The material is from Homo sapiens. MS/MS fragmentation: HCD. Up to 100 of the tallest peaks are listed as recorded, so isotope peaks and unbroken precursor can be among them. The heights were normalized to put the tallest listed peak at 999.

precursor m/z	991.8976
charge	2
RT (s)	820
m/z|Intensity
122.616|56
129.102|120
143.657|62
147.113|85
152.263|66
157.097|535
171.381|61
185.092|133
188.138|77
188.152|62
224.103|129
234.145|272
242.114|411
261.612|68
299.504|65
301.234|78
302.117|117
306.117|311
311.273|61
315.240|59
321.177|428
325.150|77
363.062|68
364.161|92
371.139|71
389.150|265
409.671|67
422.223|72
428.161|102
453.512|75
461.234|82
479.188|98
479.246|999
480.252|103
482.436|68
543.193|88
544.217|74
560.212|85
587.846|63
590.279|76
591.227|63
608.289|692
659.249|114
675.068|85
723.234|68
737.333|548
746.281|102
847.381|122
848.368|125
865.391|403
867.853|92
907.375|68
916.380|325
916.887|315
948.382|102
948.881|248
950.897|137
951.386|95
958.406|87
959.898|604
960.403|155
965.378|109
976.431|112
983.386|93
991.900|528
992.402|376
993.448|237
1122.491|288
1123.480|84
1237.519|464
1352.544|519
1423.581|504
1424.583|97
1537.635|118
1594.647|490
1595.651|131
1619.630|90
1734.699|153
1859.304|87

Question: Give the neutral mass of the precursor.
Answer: In daltons, 1981.781, from (m/z − 1.00728) × 2.

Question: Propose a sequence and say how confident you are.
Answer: SPGM(+15.99)GNADDEQQEEGTSSK
Estimated confidence: very strong
Close rivals: none found

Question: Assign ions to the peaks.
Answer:
129.102: y1-H2O
147.113: y1
157.097: a2
185.092: b2
224.103: b3-H2O
234.145: y2
242.114: b3
302.117: internal-PGM(+15.99)
321.177: y3
325.150: b4-CH4SO
371.139: b4-H2O
389.150: b4
422.223: y4
428.161: b5-H2O
461.234: y5-H2O
479.246: y5
480.252: y5 13C
544.217: internal-PGM(+15.99)GNA
560.212: b6
590.279: y6-H2O
608.289: y6
737.333: y7
746.281: b8
847.381: y8-H2O
848.368: y8-NH3
865.391: y8
916.380: y18-CH4SO^2
916.887: y18-CH4SO^2 13C
948.382: y18^2
959.898: precursor-CH4SO^2
960.403: precursor-CH4SO^2 13C
976.431: y9-NH3
983.386: precursor-NH3^2
991.900: precursor^2
992.402: precursor^2 13C
1122.491: y10
1237.519: y11
1352.544: y12
1423.581: y13
1424.583: y13 13C
1537.635: y14
1594.647: y15
1595.651: y15 13C
1734.699: y17-CH4SO

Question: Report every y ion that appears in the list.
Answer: y1, y2, y3, y4, y5, y6, y7, y8, y10, y11, y12, y13, y14, y15 and y18.